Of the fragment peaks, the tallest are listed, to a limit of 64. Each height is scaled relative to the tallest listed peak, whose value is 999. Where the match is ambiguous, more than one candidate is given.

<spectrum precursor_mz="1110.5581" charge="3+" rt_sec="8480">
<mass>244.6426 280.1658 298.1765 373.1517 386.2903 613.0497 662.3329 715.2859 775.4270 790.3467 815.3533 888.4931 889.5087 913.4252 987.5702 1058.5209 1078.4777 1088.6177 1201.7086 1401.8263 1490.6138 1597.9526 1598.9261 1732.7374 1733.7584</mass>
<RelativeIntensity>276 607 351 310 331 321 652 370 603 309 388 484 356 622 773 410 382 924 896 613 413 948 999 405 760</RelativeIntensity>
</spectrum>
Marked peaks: y6+ = 662.3329, y7+ = 775.4270, y8+ = 888.4931, y9+ = 987.5702, y10+ = 1088.6177, y11+ = 1201.7086, y13+ = 1401.8263, y15+ = 1597.9526, b8+ = 715.2859, b10+ = 913.4252, b18+ = 1732.7374, int. PVT-H2O = 280.1658, int. PVT = 298.1765
Top hit: AASSDPGEVVSSAC(cam)AVDEPVTVLTVILDADLTK
Chance of being right: 90%
Molecular formula: C142H237N35O54S; Intensity explained: 61%; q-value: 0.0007; Observed mass: 3328.652 Da; Order taken from the database: A1-E8, S11-E18, P19-V20, T21-V22, D28-K33

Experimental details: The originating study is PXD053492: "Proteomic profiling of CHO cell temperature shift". The sample was obtained from Cricetulus griseus. The sample: strain: CHO-K1 (monoclonal antibody producing); material: cells; medium: SFM-II; treatment: temperature shift to 31 °C. Cleaved with trypsin. The instrument was Orbitrap Eclipse, and the fragmentation method was HCD.